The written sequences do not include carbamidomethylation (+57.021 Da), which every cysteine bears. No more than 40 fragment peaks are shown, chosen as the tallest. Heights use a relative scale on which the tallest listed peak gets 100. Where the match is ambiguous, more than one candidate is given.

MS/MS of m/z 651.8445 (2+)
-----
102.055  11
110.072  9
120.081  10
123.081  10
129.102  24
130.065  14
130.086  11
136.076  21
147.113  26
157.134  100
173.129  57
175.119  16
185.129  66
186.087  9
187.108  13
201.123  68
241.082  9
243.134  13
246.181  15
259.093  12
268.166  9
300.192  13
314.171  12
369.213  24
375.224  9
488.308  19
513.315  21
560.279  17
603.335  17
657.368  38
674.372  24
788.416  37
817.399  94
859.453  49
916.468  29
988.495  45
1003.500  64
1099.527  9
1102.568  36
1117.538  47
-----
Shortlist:
* TVVSVCGSPIQR (99%)
Calculated mass: 1301.6762 Da; Error: -1.3 ppm; Bond coverage: 7 of 11; Protein: Scarecrow-like transcription factor PAT1 (LOC104249578, A0A1U7YQT4); Precursor neutral mass: 1301.674 Da; Residues whose order the peaks leave open: T1-V2, G7-S8, P9-Q11
Marked peaks: y7 at 817.399 | b2 at 201.123 | y9 at 1003.500 | a2 at 173.129 | y6 at 657.368 | y10 at 1102.568 | y8 at 916.468 | b4-H2O at 369.213 | y4 at 513.315 | y1 at 175.119 | internal-VS at 187.108 | b3 at 300.192

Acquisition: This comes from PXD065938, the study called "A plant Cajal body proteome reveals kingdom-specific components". Sample source (organism): Nicotiana benthamiana. Experimental condition: material: leaf; extract: streptavidin-enriched biotinylated proteins; treatment: biotin labelling; method: Q Exactive HF, top7; pooled peak list. Proteolytic enzyme: trypsin. The software merged each recognised isotope cluster into one peak at charge 1.